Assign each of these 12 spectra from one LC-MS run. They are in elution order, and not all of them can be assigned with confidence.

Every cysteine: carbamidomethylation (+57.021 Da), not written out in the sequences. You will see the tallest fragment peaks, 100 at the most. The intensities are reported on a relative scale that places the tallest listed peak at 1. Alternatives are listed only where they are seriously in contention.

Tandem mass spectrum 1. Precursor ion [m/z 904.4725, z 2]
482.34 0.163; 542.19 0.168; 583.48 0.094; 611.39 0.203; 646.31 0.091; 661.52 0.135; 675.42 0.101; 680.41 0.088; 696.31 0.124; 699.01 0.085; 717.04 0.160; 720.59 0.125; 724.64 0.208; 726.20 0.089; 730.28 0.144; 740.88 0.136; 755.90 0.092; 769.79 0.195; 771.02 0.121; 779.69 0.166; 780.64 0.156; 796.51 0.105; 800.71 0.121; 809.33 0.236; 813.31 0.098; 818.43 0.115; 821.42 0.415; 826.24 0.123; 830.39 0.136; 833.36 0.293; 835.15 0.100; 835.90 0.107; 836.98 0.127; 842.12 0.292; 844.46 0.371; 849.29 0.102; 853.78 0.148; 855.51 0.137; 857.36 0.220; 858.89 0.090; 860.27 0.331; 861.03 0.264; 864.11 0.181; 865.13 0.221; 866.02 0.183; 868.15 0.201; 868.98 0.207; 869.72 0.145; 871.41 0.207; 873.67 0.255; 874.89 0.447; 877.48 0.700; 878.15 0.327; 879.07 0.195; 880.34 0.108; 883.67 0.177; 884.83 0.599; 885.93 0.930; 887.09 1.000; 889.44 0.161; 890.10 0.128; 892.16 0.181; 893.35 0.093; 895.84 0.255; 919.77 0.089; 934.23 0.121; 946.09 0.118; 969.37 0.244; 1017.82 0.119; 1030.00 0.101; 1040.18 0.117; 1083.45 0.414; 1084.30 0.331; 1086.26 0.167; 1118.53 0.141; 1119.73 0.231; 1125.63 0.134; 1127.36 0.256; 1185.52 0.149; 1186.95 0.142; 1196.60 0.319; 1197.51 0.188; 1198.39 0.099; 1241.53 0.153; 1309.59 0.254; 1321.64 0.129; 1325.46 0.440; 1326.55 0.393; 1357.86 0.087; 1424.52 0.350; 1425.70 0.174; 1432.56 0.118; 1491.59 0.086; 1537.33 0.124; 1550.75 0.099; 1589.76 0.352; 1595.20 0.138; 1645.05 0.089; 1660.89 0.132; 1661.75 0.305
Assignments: none made
Putative IDs: unassigned
Observed mass: 1806.930 Da

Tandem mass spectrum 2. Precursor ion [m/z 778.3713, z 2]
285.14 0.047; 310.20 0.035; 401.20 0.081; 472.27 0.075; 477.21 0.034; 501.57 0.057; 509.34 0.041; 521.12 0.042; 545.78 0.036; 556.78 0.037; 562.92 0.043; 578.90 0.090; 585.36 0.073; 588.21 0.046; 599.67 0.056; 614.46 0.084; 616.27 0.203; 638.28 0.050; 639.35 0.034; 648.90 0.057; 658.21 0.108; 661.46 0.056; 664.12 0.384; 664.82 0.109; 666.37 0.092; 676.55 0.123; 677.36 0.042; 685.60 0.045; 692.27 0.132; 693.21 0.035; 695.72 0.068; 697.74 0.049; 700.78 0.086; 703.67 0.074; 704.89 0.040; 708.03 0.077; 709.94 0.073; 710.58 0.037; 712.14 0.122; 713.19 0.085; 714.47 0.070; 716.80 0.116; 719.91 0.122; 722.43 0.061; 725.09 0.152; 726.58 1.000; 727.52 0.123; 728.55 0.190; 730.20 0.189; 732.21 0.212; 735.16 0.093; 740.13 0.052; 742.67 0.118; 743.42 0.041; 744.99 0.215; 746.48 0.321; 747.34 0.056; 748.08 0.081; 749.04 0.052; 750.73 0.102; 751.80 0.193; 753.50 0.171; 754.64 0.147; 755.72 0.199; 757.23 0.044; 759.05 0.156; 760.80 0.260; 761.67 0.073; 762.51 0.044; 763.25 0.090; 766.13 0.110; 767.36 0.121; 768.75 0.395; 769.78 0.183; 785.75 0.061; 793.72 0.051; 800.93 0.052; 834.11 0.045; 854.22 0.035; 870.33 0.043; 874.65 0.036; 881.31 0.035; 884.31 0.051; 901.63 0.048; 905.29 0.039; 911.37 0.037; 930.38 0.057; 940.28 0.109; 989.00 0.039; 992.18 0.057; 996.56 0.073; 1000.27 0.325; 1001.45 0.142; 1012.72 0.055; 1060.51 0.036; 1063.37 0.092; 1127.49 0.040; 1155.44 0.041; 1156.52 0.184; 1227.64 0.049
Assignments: none made
Putative IDs: no reliable match
Observed mass: 1554.728 Da

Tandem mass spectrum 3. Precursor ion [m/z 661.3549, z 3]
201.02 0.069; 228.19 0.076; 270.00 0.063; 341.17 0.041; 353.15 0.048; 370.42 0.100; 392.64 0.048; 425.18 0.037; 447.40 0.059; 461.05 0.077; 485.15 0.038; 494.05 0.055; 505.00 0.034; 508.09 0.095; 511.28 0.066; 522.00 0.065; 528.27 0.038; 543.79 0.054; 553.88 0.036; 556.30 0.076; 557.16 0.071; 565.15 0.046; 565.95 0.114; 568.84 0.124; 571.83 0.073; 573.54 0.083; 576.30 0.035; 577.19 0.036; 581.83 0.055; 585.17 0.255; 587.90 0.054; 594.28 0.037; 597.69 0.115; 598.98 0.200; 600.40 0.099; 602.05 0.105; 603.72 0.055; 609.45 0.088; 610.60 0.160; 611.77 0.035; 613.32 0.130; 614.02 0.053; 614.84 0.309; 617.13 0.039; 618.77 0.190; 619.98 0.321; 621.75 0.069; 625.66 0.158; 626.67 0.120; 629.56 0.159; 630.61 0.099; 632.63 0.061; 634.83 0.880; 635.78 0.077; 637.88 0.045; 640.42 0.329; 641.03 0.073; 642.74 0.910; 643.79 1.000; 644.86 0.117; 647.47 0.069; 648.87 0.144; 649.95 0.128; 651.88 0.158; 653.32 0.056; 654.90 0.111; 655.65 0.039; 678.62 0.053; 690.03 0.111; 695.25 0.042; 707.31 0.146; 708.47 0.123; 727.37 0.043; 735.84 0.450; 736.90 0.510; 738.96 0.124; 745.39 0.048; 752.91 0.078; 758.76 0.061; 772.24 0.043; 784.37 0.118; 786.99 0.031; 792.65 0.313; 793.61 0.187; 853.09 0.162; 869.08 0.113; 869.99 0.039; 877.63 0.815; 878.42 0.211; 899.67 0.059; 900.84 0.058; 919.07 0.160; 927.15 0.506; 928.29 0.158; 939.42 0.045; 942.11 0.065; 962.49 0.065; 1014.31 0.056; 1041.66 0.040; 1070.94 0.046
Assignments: none made
Putative IDs: unassigned
Observed mass: 1981.043 Da

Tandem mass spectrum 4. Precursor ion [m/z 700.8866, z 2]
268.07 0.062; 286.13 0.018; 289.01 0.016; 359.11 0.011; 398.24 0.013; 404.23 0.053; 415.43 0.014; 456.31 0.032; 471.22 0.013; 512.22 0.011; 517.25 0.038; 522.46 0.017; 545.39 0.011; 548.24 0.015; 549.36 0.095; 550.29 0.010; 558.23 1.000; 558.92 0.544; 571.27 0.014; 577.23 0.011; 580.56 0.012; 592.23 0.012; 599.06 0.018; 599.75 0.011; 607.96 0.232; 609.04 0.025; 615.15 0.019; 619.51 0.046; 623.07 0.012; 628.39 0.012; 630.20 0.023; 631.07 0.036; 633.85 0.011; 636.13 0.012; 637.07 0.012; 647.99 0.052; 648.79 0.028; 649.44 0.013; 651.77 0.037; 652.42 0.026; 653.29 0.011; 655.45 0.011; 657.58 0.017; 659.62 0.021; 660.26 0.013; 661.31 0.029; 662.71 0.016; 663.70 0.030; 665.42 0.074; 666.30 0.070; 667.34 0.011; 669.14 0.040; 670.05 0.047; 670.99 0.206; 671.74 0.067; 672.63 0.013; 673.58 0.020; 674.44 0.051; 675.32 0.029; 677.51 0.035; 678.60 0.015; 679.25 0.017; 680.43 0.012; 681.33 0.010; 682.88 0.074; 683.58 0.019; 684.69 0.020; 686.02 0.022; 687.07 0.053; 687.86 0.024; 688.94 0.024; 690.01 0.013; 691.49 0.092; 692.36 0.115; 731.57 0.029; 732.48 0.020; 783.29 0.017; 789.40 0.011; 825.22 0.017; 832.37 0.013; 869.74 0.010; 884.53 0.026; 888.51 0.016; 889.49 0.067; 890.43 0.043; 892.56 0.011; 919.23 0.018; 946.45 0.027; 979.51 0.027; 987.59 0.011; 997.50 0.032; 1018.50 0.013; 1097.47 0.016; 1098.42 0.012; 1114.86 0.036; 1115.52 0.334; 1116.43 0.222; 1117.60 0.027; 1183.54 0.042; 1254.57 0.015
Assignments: none made
Putative IDs: no reliable match
Observed mass: 1399.759 Da

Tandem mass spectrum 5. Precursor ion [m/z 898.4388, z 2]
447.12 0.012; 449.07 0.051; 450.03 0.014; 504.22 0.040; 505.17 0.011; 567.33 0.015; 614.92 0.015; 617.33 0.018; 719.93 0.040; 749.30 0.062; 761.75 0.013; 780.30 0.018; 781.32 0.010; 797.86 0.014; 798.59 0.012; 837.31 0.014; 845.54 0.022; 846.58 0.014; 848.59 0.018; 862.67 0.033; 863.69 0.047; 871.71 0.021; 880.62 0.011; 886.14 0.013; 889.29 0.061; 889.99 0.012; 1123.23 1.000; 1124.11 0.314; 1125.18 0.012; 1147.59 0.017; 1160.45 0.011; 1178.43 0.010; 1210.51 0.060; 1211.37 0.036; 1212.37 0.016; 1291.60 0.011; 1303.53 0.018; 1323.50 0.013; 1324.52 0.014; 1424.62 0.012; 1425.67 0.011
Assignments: none made
Putative IDs: no peptide assigned
Observed mass: 1794.863 Da

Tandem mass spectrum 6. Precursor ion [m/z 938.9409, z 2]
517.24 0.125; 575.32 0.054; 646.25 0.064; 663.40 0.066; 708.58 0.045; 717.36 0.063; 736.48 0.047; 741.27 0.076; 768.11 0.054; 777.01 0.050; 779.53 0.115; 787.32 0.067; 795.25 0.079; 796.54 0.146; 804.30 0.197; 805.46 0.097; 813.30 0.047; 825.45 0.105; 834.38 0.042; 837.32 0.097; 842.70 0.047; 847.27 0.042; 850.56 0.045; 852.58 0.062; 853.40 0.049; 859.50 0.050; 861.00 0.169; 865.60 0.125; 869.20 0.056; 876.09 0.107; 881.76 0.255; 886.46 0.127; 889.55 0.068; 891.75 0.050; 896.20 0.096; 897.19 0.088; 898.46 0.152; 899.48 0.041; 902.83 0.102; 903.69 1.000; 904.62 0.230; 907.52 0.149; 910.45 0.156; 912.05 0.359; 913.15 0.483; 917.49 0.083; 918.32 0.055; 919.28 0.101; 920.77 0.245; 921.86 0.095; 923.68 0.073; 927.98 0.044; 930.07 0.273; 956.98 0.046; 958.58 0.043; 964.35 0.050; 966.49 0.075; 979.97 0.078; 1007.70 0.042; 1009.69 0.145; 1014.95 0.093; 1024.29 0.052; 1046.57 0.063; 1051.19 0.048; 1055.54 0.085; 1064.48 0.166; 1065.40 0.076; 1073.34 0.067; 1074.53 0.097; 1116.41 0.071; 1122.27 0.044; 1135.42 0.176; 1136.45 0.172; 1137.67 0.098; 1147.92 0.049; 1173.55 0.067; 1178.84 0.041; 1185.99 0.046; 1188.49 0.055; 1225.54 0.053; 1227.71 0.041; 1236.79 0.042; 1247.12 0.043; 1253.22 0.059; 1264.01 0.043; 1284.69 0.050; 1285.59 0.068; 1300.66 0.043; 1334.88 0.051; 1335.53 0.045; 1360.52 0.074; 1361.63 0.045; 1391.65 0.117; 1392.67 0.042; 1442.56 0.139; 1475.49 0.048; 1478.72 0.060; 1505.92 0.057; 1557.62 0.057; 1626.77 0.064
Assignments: none made
Putative IDs: not identified
Observed mass: 1875.867 Da

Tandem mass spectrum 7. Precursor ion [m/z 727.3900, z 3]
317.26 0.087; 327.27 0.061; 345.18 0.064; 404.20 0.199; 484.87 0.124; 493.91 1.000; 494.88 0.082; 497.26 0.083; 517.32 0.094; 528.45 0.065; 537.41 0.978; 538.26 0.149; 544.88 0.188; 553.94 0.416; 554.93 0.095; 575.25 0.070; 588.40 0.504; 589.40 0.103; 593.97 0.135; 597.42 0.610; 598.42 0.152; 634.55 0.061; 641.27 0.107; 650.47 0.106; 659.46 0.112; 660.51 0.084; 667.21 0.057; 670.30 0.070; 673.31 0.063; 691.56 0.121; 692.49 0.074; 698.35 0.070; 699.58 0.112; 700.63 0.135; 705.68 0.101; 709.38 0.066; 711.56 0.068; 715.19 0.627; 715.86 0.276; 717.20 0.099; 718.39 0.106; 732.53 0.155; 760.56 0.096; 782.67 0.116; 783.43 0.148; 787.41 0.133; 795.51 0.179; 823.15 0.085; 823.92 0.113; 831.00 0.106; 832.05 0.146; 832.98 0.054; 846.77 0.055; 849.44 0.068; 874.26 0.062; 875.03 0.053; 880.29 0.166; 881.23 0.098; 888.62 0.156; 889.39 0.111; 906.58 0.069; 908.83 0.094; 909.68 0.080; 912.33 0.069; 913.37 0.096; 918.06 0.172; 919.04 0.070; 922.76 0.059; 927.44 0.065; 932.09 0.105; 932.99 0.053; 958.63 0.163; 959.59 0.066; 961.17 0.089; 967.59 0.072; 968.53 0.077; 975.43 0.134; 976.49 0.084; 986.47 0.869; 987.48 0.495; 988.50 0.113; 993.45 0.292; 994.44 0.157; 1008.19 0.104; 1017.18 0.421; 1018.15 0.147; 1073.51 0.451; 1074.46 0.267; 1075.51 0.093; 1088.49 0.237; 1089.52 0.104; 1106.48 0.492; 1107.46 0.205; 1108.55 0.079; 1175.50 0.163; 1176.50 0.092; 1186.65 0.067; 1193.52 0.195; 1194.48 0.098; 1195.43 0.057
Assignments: none made
Putative IDs: no confident match
Observed mass: 2179.148 Da

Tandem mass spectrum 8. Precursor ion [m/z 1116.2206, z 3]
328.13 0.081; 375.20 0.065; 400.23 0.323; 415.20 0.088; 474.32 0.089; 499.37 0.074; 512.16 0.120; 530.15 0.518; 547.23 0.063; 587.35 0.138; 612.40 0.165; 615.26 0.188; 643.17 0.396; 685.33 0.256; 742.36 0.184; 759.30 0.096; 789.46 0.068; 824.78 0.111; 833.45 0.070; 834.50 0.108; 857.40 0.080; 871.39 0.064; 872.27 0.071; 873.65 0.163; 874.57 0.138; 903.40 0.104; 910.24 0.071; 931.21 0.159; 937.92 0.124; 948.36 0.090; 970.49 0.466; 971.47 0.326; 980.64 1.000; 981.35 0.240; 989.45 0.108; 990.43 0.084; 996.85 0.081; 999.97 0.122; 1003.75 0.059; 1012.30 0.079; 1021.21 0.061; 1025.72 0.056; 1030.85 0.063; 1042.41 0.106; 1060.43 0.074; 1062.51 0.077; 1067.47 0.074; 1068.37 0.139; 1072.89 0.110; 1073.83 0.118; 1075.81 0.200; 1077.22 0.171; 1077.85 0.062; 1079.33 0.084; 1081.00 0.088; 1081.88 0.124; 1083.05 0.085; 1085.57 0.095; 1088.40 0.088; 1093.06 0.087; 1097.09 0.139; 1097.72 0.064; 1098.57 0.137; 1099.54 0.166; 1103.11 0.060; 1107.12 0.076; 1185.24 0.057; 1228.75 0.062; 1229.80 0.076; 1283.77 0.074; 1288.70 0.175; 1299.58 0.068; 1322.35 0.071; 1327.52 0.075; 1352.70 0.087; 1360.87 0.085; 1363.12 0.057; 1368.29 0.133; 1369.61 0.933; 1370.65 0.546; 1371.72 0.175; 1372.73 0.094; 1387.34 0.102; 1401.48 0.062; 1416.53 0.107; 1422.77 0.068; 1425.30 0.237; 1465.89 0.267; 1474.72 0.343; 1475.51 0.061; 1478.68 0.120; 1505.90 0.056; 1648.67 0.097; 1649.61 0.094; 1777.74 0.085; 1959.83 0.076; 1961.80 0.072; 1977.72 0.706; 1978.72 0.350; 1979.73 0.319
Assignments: none made
Putative IDs: not identified
Observed mass: 3345.640 Da

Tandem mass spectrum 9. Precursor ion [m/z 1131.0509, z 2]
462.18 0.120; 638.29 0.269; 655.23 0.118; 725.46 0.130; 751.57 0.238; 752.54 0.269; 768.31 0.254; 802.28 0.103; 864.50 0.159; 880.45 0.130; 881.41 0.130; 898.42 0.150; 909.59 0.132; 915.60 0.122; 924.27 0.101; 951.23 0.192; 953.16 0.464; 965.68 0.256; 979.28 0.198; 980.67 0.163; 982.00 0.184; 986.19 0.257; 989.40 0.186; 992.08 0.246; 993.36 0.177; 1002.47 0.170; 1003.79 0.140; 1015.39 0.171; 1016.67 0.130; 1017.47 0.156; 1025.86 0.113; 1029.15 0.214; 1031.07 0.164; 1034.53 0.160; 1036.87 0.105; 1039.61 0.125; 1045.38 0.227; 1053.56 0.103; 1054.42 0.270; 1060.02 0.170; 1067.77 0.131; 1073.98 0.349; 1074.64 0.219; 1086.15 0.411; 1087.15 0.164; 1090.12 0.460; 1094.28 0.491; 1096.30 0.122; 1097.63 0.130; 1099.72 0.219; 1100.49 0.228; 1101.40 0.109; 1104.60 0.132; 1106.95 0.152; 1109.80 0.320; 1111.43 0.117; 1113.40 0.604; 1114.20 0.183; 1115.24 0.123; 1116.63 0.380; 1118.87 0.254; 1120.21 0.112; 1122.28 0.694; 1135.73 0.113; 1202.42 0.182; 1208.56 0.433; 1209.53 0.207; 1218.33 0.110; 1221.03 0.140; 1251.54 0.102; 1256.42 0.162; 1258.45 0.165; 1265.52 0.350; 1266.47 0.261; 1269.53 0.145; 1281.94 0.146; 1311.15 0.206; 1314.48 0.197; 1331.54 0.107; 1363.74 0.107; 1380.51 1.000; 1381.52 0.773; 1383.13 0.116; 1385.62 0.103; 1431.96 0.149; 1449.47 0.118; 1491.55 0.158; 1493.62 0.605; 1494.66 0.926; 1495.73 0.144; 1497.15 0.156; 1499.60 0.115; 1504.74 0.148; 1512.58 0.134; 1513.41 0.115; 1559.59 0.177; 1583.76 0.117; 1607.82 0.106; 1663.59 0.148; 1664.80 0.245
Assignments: none made
Putative IDs: no confident match
Observed mass: 2260.087 Da

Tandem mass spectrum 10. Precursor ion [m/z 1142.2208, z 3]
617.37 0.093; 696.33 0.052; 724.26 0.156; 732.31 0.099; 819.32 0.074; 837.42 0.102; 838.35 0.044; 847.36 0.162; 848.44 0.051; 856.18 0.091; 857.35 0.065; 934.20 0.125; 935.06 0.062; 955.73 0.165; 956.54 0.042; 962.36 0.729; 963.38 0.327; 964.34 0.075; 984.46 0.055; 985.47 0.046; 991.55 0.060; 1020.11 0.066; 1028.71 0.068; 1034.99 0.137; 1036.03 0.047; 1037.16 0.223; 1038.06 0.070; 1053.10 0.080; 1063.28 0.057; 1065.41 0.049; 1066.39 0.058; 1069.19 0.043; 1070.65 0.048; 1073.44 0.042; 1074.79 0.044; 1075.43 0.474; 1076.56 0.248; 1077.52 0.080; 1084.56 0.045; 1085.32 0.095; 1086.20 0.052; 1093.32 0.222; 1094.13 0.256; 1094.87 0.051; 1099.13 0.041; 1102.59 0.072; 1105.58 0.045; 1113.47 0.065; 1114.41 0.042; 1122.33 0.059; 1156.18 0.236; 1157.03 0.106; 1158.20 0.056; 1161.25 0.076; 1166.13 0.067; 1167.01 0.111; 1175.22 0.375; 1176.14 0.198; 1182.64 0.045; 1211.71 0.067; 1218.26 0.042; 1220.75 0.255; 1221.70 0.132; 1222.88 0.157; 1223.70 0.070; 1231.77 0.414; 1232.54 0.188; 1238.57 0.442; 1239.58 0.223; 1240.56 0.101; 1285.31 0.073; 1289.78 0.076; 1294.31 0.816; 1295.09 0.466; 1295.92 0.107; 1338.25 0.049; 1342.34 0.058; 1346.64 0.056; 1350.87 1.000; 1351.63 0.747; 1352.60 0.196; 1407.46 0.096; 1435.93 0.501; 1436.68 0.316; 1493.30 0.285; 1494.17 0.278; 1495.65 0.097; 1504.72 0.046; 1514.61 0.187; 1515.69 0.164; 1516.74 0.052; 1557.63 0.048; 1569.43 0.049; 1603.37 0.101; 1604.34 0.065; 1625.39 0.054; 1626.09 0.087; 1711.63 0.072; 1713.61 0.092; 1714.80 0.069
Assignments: none made
Putative IDs: not identified
Observed mass: 3423.641 Da

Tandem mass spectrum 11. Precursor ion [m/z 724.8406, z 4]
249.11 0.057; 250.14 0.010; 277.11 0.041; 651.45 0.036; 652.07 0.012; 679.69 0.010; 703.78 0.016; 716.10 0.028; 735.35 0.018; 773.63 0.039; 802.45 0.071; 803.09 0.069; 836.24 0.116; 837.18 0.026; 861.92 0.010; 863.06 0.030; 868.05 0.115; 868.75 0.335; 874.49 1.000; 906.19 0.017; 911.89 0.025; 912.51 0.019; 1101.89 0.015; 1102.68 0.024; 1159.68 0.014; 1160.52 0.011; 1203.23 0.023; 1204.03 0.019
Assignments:
| m/z | ion |
|---|---|
| 249.11 | a_2 |
| 277.11 | b_2 |
| 773.63 | y_19^3+ |
| 802.45 | y_20^3+ |
| 836.24 | y_21^3+ |
| 874.49 | y_22^3+ |
| 1203.23 | y_20^2+ |
Putative IDs: {"YLNTSDPLELAEHCMEDIDKDFIK": "strong, 90%"}
Mods: only the fixed ones
Explained intensity: 61%
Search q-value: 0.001
Observed mass: 2895.333 Da
Order taken from the database: Y1-L2, D6-K24

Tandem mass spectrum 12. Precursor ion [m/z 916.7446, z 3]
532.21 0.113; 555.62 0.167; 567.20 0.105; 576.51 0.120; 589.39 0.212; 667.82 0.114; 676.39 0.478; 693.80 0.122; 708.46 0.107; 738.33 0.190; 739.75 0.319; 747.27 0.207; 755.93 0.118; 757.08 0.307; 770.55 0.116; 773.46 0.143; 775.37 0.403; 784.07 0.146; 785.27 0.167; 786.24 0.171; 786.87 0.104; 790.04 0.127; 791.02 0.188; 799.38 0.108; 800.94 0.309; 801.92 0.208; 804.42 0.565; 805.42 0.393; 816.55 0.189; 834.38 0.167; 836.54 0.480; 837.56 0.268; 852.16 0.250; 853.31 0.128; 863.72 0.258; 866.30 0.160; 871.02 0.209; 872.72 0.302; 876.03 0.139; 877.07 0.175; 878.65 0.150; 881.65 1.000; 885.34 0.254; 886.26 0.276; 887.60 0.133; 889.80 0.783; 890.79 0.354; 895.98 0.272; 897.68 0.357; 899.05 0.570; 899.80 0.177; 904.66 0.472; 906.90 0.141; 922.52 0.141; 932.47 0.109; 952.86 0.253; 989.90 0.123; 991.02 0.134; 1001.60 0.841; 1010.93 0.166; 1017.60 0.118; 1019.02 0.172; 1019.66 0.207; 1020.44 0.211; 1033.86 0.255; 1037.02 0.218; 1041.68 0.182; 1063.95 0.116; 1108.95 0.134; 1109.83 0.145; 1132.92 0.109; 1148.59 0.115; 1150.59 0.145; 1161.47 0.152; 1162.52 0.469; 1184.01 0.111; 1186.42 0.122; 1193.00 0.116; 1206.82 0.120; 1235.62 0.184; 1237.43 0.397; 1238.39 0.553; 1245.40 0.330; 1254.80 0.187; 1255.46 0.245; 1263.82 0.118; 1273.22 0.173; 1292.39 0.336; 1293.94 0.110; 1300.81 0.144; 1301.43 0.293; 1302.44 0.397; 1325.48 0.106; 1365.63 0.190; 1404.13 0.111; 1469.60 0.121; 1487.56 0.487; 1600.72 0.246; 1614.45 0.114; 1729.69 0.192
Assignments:
| m/z | ion |
|---|---|
| 532.21 | b_5 |
| 589.39 | y_5 |
| 676.39 | y_6 |
| 747.27 | b_8 |
| 800.94 | b_15^2+ |
| 804.42 | y_8 |
| 834.38 | a_9 |
| 932.47 | y_9 |
| 1001.60 | y_18^2+ or b_19^2+ |
| 1037.02 | y_19^2+ or b_20^2+ |
| 1108.95 | y_21^2+ |
| 1148.59 | y_11 |
| 1237.43 | b_12 |
| 1245.40 | b_24^2+ |
| 1469.60 | b_14-H2O |
| 1487.56 | b_14 |
| 1600.72 | b_15 |
| 1729.69 | b_16 |
Putative IDs: {"GFPDDGSADDFISYIESQGASEEALK": "strong, 90%"}
Mods: none
Explained intensity: 22%
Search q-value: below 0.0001
Observed mass: 2747.212 Da
Order taken from the database: G1-D5, G6-A8, D9-I12, S13-Y14, G19-A20, E22-A24, L25-K26

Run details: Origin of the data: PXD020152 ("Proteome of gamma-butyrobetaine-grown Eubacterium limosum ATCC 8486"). Biological source: Eubacterium limosum. Cells lysed (RIPA, urea/thiourea), TCA precipitated, reduced, alkylated, trypsin digested; online 2D LC (high-pH C18 in 8 fractions, then low-pH C18) on Orbitrap Fusion, data-dependent MS/MS. The sample: strain: ATCC 8486; genome: CP019962.1; material: cells; treatment: gamma-butyrobetaine as growth substrate; dose: 50 mM; medium: defined anaerobic low salt medium. The peptides come from proteins digested with trypsin. Source instrument: Orbitrap Fusion. Fragment m/z values are accurate only to about 0.5.